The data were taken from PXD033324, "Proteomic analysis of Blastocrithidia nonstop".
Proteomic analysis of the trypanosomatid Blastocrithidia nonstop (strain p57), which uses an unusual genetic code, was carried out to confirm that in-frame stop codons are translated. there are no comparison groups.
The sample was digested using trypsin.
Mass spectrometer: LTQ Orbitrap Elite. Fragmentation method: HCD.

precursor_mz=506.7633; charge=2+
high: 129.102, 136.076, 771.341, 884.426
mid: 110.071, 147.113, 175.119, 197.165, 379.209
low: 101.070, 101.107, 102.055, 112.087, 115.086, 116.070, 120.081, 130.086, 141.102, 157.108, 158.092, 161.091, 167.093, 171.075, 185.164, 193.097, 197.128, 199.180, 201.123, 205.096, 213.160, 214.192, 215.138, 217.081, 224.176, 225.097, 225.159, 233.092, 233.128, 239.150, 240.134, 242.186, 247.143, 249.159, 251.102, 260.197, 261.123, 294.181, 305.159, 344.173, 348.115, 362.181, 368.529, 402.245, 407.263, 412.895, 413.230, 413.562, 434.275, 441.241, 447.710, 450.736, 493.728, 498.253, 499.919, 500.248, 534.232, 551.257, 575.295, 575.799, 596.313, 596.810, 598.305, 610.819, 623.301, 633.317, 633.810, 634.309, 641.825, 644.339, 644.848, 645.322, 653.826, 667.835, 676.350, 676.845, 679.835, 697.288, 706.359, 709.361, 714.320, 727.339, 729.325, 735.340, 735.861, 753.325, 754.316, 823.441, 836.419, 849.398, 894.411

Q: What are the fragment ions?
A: 175.119 [y1 +R], 379.209 [y3 +GF], 551.257 [y5 +GD], 714.320 [y6 +Y], 771.341 [y7 +G], 884.426 [y8 +I], 242.186 [b2 +KI], 157.108 [y1-H2O], 158.092 [y1-NH3], 305.159 [y2-NH3], 362.181 [y3-NH3], 534.232 [y5-NH3], 697.288 [y6-NH3], 753.325 [y7-H2O], 754.316 [y7-NH3], 224.176 [b2-H2O], 225.159 [b2-NH3], 101.107 [a1], 214.192 [a2], 498.253 [precursor-NH3++], 205.096 [GF internal], 112.087 [imm R-NH3], 120.081 [imm F], 136.076 [imm Y]

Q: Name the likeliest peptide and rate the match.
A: KIGYGDGFR
Probability: 99%

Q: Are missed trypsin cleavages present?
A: 1 found, after K1.

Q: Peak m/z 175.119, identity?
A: The peak at m/z 175.119 is assigned to y1, which represents the last residue (R), charge 1+.